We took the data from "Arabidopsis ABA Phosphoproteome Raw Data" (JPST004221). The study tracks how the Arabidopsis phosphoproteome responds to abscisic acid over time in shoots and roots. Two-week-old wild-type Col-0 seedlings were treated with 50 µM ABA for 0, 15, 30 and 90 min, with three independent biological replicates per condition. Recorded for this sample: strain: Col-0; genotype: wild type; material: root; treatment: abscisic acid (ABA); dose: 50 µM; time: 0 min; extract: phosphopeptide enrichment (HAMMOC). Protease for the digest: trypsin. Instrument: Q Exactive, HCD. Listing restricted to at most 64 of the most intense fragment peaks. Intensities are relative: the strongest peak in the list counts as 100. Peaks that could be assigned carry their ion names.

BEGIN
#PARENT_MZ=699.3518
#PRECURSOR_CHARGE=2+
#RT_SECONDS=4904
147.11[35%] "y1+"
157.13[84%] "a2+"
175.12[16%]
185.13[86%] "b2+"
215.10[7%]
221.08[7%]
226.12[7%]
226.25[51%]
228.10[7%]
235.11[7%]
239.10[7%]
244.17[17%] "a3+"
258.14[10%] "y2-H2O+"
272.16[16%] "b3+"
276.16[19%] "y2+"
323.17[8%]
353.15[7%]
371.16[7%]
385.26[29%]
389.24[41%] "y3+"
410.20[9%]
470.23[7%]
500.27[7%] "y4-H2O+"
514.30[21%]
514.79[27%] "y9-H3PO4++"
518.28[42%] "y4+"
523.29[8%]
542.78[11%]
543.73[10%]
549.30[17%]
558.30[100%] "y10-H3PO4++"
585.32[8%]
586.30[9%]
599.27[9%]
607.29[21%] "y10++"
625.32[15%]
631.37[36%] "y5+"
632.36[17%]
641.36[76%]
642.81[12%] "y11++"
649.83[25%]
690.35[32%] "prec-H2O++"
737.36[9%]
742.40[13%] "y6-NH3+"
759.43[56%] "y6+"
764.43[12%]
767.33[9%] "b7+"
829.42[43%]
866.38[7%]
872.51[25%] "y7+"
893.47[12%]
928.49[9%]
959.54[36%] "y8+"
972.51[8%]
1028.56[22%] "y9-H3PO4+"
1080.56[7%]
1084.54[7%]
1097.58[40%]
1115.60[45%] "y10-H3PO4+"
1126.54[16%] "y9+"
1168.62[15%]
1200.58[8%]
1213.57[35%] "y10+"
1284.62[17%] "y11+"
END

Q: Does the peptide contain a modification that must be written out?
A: Yes. Modification list: phosphorylation on S4.

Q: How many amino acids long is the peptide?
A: 12 residues in total.

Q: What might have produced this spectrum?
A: LASS[+79.9663]SLQLELEK (strong)